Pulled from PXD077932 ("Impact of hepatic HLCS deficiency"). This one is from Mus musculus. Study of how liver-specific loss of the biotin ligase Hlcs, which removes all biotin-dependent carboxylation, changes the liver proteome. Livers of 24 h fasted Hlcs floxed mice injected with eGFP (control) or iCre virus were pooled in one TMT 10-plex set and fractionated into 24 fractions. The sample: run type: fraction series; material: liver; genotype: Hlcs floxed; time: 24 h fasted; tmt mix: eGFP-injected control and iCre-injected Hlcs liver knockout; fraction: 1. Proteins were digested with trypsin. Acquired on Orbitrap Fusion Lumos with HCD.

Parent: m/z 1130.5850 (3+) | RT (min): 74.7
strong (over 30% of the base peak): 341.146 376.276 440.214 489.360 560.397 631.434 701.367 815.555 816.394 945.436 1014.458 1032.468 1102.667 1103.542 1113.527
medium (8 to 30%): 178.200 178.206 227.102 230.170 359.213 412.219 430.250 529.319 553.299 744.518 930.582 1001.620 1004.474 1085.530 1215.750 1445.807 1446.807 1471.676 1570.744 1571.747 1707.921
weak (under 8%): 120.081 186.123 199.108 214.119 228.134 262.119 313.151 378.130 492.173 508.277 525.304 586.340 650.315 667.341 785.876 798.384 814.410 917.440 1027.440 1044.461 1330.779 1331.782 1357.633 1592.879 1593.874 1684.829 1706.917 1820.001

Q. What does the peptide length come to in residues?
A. Peptide length = 28 residues.

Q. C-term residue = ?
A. Lysine (K)

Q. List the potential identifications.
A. [TMT6plex]-EAVGDDESVPENVLNFDDLTADALAALK[TMT6plex]
Match confidence: almost certain
Competing matches: none in contention

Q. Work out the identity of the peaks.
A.
- imm(F), 120.08
- int. NV-CO, 186.12
- int. PE-CO, 199.11
- int. NV, 214.12
- int. PE, 227.10
- int. LN, 228.13
- tag ion, 230.17
- int. NF, 262.12
- int. PEN, 341.15
- b1+, 359.21
- y1+, 376.28
- int. FDD, 378.13
- b2+, 430.25
- int. VPEN, 440.21
- y2+, 489.36
- int. NFDD, 492.17
- b3+, 529.32
- int. PENVL, 553.30
- y3+, 560.40
- b4+, 586.34
- y4+, 631.43
- int. PENVLN, 667.34
- b5+, 701.37
- y5+, 744.52
- b6-H2O+, 798.38
- y6+, 815.56
- b6+, 816.39
- a7+, 917.44
- y7+, 930.58
- b7+, 945.44
- y8+, 1001.62
- a8+, 1004.47
- b8-H2O+, 1014.46
- b8+, 1032.47
- y9+, 1102.67
- b9-H2O+, 1113.53
- y10+, 1215.75
- y11+, 1330.78
- y11+ isotope, 1331.78
- b11+, 1357.63
- y12+, 1445.81
- y12+ isotope, 1446.81
- b12+, 1471.68
- b13+, 1570.74
- b13+ isotope, 1571.75
- y13+, 1592.88
- y13+ isotope, 1593.87
- y14+, 1706.92
- y15+, 1820.00

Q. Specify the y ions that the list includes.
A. y1, y2, y3, y4, y5, y6, y7, y8, y9, y10, y11, y12, y13, y14 and y15.

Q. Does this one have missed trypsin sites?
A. It has none.